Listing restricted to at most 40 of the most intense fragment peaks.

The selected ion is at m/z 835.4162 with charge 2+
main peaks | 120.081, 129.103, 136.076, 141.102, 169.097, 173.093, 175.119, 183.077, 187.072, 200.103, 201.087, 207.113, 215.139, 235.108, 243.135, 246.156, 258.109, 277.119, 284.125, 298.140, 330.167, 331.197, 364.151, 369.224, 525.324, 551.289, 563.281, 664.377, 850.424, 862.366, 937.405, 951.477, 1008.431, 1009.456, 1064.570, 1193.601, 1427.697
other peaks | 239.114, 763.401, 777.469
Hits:
* LESFEITSTVASETR | 99%
Explained intensity: 48% | Bonds covered: 9 of 14 | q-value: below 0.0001 | Observed mass: 1668.818 Da | Order taken from the database: L1-E2, T9-V10, A11-T14
Annotated peaks: immonium F at 120.081; y1 at 175.119; int. SF-CO at 207.113; a2 at 215.139; int. SF at 235.108; b2 at 243.135; int. FE at 277.119; b3 at 330.167; int. ESF at 364.151; y5 at 563.281; y7 at 763.401; y8 at 850.424; y9 at 951.477; y10 at 1064.570; y11 at 1193.601; y13 at 1427.697

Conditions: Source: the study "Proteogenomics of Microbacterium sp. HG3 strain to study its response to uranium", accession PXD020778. The sample was prepared from Microbacterium sp. Conditions of this sample: strain: HG3. Digested with trypsin. The instrument used was Q Exactive HF.